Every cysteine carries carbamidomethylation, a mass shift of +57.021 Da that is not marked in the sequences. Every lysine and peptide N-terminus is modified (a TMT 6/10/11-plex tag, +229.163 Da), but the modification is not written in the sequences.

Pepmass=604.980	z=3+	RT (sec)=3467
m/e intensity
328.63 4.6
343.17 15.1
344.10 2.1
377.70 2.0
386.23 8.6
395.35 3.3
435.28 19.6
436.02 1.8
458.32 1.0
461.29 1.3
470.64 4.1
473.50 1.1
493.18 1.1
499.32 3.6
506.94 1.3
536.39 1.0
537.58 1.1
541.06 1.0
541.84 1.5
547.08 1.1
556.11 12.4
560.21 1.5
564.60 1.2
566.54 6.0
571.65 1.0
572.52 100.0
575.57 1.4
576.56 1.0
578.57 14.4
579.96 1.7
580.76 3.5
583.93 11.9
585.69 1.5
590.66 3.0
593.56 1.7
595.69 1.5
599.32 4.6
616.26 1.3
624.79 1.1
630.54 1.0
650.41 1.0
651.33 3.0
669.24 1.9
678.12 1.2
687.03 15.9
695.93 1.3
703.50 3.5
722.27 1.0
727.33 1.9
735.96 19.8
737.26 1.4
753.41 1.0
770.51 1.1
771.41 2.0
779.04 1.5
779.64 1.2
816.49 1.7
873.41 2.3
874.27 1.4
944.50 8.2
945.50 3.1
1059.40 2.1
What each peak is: 343.17 -> y3; 703.50 -> y7; 873.41 -> y9; 944.50 -> y10; 1059.40 -> y11; 435.28 -> b3++; 470.64 -> b4++; 499.32 -> b5++; 556.11 -> b6++; 735.96 -> b10++; 328.63 -> b2-H3PO4++; 386.23 -> b3-H3PO4++; 687.03 -> b10-H3PO4++; 572.52 -> precursor-H3PO4+++; 874.27 -> y9 iso1; 945.50 -> y10 iso1
Proposed sequence: KS(+79.97)DAGISSADAPR
Probability correct: 99%
Mods: phosphorylation on S2
Molecular formula: C67[13C]8H128N19[15N]2O28P
Theoretical neutral mass: 1811.9184 Da
Bond coverage: 6 of 12
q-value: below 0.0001
Protein: Leucine-rich repeat and immunoglobulin-like domain-containing nogo receptor-interacting protein 1 (Lingo1, Q9D1T0)
Observed mass: 1811.918 Da
Order not fixed by the main ion series: K1-S2, S7-D10, A11-R13

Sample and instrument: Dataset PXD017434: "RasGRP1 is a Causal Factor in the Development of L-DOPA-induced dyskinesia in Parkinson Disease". organism=Mus musculus. enzyme=trypsin. Fragment spectra were generated by CID and measured on Orbitrap Fusion. Fragments were measured at unit resolution, so match them within 0.5 m/z.